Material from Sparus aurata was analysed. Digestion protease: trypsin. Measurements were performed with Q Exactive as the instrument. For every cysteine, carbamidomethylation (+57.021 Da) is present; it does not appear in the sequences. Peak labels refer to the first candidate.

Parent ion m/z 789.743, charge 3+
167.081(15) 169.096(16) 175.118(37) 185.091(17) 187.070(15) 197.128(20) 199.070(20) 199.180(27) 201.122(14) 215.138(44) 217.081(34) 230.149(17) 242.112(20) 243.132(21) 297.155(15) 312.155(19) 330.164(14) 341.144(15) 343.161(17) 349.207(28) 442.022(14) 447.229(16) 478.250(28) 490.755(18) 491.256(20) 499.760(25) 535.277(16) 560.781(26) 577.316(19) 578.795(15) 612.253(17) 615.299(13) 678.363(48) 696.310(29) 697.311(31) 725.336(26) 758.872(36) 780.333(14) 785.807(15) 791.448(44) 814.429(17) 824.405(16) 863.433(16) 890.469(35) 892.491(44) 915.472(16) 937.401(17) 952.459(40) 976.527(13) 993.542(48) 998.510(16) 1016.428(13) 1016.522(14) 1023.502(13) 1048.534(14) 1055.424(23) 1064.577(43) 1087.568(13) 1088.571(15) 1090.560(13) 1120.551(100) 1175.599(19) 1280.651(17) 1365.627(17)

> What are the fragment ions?
230.149 -> y2-H2O; 242.112 -> b3-H2O; 312.155 -> internal VET-H2O; 330.164 -> internal VET; 343.161 -> b4-H2O; 349.207 -> y3; 478.250 -> y4; 499.760 -> b10-H2O^2+; 535.277 -> b11-H2O^2+; 577.316 -> y5; 578.795 -> b12-H2O^2+; 678.363 -> y6; 791.448 -> y7; 814.429 -> b8; 892.491 -> y8; 915.472 -> b9; 993.542 -> y9; 998.510 -> b10-H2O; 1016.522 -> b10; 1064.577 -> y10; 1087.568 -> b11; 1088.571 -> b11 isotope; 1175.599 -> y11-H2O; 1280.651 -> y12

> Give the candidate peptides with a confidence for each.
GTTTKPVETTASEATTLTVETTK
Confidence: confident

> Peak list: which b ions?
b8, b9, b10 and b11.

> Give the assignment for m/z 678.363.
The peak at m/z 678.363 comes from y6, that is, the last 6 residues (TVETTK), charge 1+.